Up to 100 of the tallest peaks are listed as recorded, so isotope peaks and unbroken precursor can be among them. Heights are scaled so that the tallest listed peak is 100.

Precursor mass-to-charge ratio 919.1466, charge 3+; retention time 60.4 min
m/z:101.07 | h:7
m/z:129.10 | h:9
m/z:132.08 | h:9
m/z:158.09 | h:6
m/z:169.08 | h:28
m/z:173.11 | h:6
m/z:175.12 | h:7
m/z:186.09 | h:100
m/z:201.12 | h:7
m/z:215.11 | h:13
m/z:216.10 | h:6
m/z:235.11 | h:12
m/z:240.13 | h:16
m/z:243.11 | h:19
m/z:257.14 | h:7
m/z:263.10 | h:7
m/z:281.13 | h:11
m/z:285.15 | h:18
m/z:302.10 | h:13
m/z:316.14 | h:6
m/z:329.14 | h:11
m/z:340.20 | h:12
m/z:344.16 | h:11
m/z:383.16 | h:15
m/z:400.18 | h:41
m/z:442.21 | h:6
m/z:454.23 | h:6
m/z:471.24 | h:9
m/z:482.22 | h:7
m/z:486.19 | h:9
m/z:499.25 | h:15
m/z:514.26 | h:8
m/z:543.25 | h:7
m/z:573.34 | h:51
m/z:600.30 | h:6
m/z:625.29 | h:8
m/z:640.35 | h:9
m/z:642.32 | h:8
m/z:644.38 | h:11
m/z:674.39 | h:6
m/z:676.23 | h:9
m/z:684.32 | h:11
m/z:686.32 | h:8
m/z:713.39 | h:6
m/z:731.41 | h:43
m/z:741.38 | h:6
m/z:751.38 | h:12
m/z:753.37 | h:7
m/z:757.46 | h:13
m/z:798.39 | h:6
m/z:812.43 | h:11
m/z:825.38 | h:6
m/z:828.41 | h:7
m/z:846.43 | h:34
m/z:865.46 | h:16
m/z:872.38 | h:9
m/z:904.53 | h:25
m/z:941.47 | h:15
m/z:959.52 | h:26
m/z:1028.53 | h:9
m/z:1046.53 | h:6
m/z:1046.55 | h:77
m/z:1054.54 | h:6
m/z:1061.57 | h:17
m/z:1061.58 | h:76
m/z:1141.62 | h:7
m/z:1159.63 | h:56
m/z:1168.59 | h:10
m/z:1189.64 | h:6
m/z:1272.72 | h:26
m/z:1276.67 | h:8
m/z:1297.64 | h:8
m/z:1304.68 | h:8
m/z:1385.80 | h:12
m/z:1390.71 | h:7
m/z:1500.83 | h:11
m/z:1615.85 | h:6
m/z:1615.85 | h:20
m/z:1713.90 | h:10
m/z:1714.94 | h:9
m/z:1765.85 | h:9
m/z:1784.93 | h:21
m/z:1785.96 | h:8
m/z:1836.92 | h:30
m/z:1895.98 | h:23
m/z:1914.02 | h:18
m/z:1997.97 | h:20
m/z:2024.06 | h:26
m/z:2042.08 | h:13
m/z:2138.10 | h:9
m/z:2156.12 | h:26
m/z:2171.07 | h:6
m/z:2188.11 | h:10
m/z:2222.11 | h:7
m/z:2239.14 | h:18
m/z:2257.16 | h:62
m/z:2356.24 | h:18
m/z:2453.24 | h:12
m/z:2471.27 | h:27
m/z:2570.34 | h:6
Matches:
1) ANVDVTNQQAVDDLLLSLDGTPNKSK - 90%
Modifications: none
Formula: C116H195N33O44
Precursor error: +5.2 ppm
Observed mass: 2754.418 Da
Order taken from the database: A1-N2, P22-K26
Explained peaks: y5 = 573.34, y6 = 674.39, y7 = 731.41, y8 = 846.43, y9 = 959.52, y10 = 1046.55, y11 = 1159.63, y12 = 1272.72, y13 = 1385.80, y14 = 1500.83, y15 = 1615.85, y16 = 1714.94, y17 = 1785.96, y18 = 1914.02, y19 = 2042.08, y20 = 2156.12, y21 = 2257.16, y22 = 2356.24, y23 = 2471.27, y24 = 2570.34, b2 = 186.09, b4 = 400.18, b5 = 499.25, b6 = 600.30, y7-H2O = 713.39, y10-H2O = 1028.53, y11-H2O = 1141.62, y19-H2O = 2024.06, y20-H2O = 2138.10, y21-H2O = 2239.14, y23-H2O = 2453.24, y24-H2O(2+) = 1276.67, b4-NH3 = 383.16, b5-NH3 = 482.22, b8-NH3 = 825.38, a2 = 158.09, internal-NQ = 243.11, internal-NVD = 329.14, internal-PNK = 340.20, internal-TNQ = 344.16, internal-NQQA = 442.21, Imm-Q = 101.07

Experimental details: Proteolysis was carried out with trypsin.